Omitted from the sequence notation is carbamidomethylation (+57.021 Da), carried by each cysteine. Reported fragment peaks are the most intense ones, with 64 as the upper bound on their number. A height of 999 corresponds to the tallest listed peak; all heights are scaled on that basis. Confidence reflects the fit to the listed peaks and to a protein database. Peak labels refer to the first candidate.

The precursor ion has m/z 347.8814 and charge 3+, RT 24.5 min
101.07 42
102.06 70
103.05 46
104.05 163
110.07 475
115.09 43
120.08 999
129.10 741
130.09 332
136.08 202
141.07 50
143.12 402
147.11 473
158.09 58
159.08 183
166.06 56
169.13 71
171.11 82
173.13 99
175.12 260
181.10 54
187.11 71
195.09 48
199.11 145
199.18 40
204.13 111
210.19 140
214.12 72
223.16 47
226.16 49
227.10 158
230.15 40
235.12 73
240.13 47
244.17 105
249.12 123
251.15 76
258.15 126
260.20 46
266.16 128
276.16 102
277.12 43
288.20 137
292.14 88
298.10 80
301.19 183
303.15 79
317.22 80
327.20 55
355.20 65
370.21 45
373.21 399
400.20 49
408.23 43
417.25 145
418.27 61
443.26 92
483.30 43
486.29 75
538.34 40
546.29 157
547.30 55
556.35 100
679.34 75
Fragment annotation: {"y1 +K": 147.11, "y2 +E": 276.16, "y3 +P": 373.21, "y3^2+": 187.11, "y4 +L": 486.29, "b2 +TK": 230.15, "b5 +GGV": 443.26, "b6 +L": 556.35, "y1-H2O": 129.10, "y1-NH3": 130.09, "y2-H2O": 258.15, "y3-H2O": 355.20, "b6-H2O": 538.34, "int. GGV": 214.12, "int. GGVL": 327.20, "immonium E": 102.06}
Candidates:
* TKGGVLLPEK	99%
Mods: none
Chemical formula: C47H84N12O14
Monoisotopic mass: 1040.6230 Da
Error: -0.6 ppm
Bond coverage: 6 of 9
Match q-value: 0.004
Neutral mass: 1040.622 Da

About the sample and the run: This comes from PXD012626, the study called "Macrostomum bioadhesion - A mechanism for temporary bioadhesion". Taxon: Macrostomum lignano. Sample details: strain: DV1; material: tail tissue; extract: deglycosylated. Enzyme used for proteolysis: trypsin. Recorded with HCD fragmentation (instrument: Q Exactive).